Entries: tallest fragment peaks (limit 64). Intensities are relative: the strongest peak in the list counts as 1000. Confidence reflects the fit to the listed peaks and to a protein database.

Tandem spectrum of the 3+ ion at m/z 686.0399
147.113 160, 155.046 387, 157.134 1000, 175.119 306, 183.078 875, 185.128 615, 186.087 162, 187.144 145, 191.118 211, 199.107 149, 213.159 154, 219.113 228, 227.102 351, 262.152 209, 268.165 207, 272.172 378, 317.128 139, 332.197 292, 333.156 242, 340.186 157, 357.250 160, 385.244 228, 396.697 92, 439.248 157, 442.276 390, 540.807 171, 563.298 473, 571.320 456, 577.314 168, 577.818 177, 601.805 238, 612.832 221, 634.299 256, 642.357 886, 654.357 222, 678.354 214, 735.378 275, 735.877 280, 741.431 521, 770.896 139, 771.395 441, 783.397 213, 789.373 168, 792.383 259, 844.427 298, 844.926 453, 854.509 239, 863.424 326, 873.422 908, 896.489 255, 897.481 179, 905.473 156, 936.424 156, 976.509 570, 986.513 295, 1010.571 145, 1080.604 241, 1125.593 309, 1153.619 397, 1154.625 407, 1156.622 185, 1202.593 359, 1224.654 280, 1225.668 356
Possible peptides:
1. LPLDSHELAPEIVAEAVPR, almost certain, 99%
Mods: none; Calculated monoisotopic mass: 2055.1001 Da; Intensity explained: 27%; Backbone bonds with an ion: 10 of 18; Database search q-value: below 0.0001; Protein: Mucoidy inhibitor MuiA family protein (Pden_2776, A1B5R6); Location: 361-379; Stretches of unproven order: L1-E7, P10-E11, A16-V17
Peak identities:
mz,ion
175.119,y1+
272.172,y2+
442.276,y4+
571.320,y5+
642.357,y6+
741.431,y7+
854.509,y8+
1080.604,y10+
540.807,y10++
792.383,b7+
396.697,b7++
905.473,b8+
976.509,b9+
601.805,b11++
268.165,int(AVP)
340.186,int(PEI)
Probably co-isolated: ITAVIPYFGYAR, charge 2, m/z 685.88; its peaks: b4+ 385.244, y7+ 873.422, y8+ 986.513, b10+ 1125.593, y10+ 1156.622

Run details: Species of origin: Paracoccus denitrificans SD1. Sample conditions: material: cells. Digestion of the proteins employed trypsin. The instrument was Orbitrap Exploris 480, and the fragmentation method was HCD.